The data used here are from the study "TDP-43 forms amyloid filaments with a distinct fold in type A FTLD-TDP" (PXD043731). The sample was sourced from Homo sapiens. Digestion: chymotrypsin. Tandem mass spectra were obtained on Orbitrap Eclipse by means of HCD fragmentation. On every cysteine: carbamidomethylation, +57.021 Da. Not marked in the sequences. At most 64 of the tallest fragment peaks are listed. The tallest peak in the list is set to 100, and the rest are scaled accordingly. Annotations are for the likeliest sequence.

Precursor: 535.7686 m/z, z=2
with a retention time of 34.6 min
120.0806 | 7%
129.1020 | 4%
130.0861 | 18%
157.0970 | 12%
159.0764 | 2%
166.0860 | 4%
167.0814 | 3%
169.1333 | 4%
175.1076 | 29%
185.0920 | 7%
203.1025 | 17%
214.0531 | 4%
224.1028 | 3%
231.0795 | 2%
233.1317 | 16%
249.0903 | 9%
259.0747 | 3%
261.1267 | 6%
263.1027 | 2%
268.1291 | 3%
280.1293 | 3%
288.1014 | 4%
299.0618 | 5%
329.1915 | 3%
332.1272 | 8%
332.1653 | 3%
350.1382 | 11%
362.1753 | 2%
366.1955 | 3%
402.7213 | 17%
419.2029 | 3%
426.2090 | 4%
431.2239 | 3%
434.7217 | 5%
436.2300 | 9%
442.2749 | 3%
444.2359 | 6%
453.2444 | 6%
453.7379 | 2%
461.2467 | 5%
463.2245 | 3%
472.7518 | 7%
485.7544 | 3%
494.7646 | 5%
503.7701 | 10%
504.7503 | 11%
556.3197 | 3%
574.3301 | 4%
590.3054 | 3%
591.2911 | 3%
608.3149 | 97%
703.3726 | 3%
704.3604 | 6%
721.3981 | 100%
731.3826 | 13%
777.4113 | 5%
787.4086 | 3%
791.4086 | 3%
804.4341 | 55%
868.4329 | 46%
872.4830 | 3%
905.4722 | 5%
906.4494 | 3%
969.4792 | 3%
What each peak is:
120.08	imm. F
166.09	y1
175.11	a2
185.09	b2-H2O
203.10	b2
231.08	int. TM(+15.99)-H2O
233.13	int. M(+15.99)L-CO
249.09	int. TM(+15.99)
261.13	int. M(+15.99)L
263.10	y2-NH3
280.13	y2
329.19	int. ATR
332.13	b3-H2O
332.17	int. M(+15.99)LA
350.14	b3
362.18	int. TM(+15.99)L
402.72	y7-CH4SO++
419.20	y3-NH3
426.21	y7-NH3++
434.72	y7++
436.23	y3
442.27	int. LATR
463.22	b4
503.77	p-CH4SO++
590.31	y5-H2O
591.29	y5-NH3
608.31	y5
721.40	y6
791.41	b7
804.43	y7-CH4SO
868.43	y7
969.48	y8
Proposed sequence: TTM(+15.99)LATRNF (confidence 99%)
PTMs: oxidation on M3
Precursor error: +0.0 ppm
Matched intensity: 75%
Backbone bonds with an ion: 7 of 8
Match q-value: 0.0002